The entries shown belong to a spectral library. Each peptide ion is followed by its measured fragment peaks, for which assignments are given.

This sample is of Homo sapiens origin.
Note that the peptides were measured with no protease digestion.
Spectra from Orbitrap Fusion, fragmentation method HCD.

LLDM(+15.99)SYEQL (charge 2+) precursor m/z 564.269
-----
84.044 (41) = immonium E-18
84.081 (15)
86.096 (100) = immonium L/I
101.071 (20) = immonium Q
102.055 (16) = immonium E
120.081 (10)
129.066 (10)
129.102 (20)
132.102 (57) = y1
136.076 (58) = immonium Y
157.134 (17)
181.097 (6)
185.129 (14)
197.129 (16)
199.181 (18) = a2
201.124 (7) = internal LD-28
227.176 (9) = b2
229.118 (5) = internal LD
240.098 (8) = internal EQ-18
242.150 (18) = y2-18
243.134 (32) = y2-17
247.129 (21)
258.109 (6) = internal EQ
260.161 (16) = y2
263.070 (13) = internal DM(+15.99)
294.181 (6)
312.192 (5)
332.091 (8)
342.203 (11) = b3
348.192 (7)
354.167 (11)
372.177 (9) = y3-17
376.154 (5) = internal LDM(+15.99)
389.203 (6) = y3
434.692 (11)
441.265 (6)
443.205 (5)
472.199 (11)
489.238 (10) = b4
498.722 (22)
512.320 (9)
546.751 (5)
555.264 (9) = parent-18^2
555.320 (5)
555.759 (10) = parent-17^2
558.260 (5) = b5-18
576.270 (11) = b5
611.389 (9)
721.324 (10) = b6-18
725.430 (6)
739.334 (24) = b6
754.456 (6)
780.327 (29)
782.453 (19)
850.366 (6) = b7-18
853.526 (10)
868.376 (35) = b7
881.521 (28)
885.404 (7)
900.396 (5)
943.391 (20)
978.424 (6) = b8-18
996.434 (43) = b8
996.549 (13)
-----
Reliability: 99%

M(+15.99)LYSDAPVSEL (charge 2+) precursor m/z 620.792
-----
86.096 (61) = immonium L/I
102.055 (9) = immonium E
120.081 (18)
132.102 (23) = y1
133.086 (6)
136.075 (6) = immonium Y
167.082 (6)
169.134 (6)
173.479 (12)
185.092 (6)
187.145 (9)
189.087 (11)
197.129 (12) = b2-64
199.072 (6)
217.082 (20)
233.132 (11) = a2
242.198 (7)
243.134 (17) = y2-18
245.187 (25)
261.127 (10) = b2
261.145 (7) = y2
266.151 (12) = internal PVS-18
284.161 (6) = internal PVS
348.177 (18) = y3
397.698 (13)
417.230 (8)
424.192 (11) = b3
439.217 (6)
447.209 (13)
471.730 (6)
480.735 (19)
481.719 (8)
482.274 (6)
489.741 (36)
498.747 (10)
518.279 (6)
544.300 (24) = y5
546.240 (16)
546.282 (100)
555.289 (30)
570.189 (18)
602.828 (8)
611.830 (11)
626.253 (9) = b5
633.290 (6) = b6-64
669.291 (7) = a6
671.385 (43)
693.340 (18)
697.288 (44) = b6
702.394 (6)
794.390 (12)
877.430 (13)
893.411 (24) = b8
895.437 (15)
904.492 (12)
914.476 (11)
932.486 (10)
952.453 (6) = a9
962.431 (10) = b9-18
978.474 (45)
980.442 (11) = b9
996.484 (66)
1109.479 (10) = b10
1109.578 (8)
-----
Reliability: 99%

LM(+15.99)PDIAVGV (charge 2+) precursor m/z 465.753
-----
84.044 (2)
84.081 (4)
86.096 (21) = immonium L/I
101.071 (2)
118.086 (41) = y1
129.102 (58)
143.118 (4) = internal AV-28
157.097 (16) = y2-18
169.134 (3)
171.113 (4) = internal AV
173.481 (2)
175.108 (100) = y2
180.102 (27)
185.092 (4) = internal PD-28
185.129 (2) = internal IA
187.144 (12)
213.087 (31) = internal PD
215.139 (4)
244.100 (3)
245.096 (2) = internal M(+15.99)P
261.127 (16) = b2
274.177 (15) = y3
280.166 (2)
284.125 (2)
284.197 (3) = internal IAV
287.143 (2)
298.177 (7)
300.156 (2) = internal DIA
326.171 (20) = internal PDI
329.168 (2)
332.164 (2)
345.214 (2) = y4
360.123 (3) = internal M(+15.99)PD
369.214 (4)
378.702 (7)
397.209 (18) = internal PDIA
407.213 (10)
431.233 (5)
456.747 (4) = parent-18^2
468.282 (3)
473.207 (7) = b4
480.246 (2)
482.298 (2)
496.277 (8) = internal PDIAV
510.293 (3)
522.293 (2) = b5-64
544.244 (5)
558.296 (3) = a5
565.335 (3)
586.291 (12) = b5
593.330 (14) = b6-64
609.361 (3)
629.333 (3) = a6
639.318 (3) = b6-18
643.312 (5)
652.367 (2) = y7-18
657.328 (48) = b6
670.377 (2) = y7
692.398 (8) = b7-64
715.435 (6)
728.401 (5) = a7
738.385 (2) = b7-18
756.396 (56) = b7
813.417 (21) = b8
-----
Reliability: 99%